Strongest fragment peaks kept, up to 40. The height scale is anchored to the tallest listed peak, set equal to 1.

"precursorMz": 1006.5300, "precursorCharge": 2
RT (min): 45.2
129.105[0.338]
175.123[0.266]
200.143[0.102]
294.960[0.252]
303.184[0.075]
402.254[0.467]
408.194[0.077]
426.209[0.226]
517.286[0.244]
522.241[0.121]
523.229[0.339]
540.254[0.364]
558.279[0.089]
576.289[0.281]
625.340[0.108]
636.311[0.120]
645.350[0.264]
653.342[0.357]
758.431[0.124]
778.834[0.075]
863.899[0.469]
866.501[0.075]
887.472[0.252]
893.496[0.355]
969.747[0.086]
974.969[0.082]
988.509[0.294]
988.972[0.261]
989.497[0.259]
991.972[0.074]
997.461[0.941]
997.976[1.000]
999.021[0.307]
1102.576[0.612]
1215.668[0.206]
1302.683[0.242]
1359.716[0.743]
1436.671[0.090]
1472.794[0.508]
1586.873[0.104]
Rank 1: [+42.0106]-ARRNLGSINTELQDVQR (90%)
Bonds covered: 13 of 16
Protein match: Vesicle-trafficking protein SEC22b (SEC22B, O75396)
Precursor neutral mass: 2011.045 Da
Assigned peaks: 175.123 y1 | 303.184 y2 | 402.254 y3 | 517.286 y4 | 645.350 y5 | 758.431 y6 | 887.472 y7 | 893.496 b8-NH3 | 988.509 y8 | 1102.576 y9 | 1215.668 y10 | 1302.683 y11 | 1359.716 y12 | 1472.794 y13

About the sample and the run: The sample originates from Homo sapiens. Enzyme: trypsin. Ions fragmented via HCD.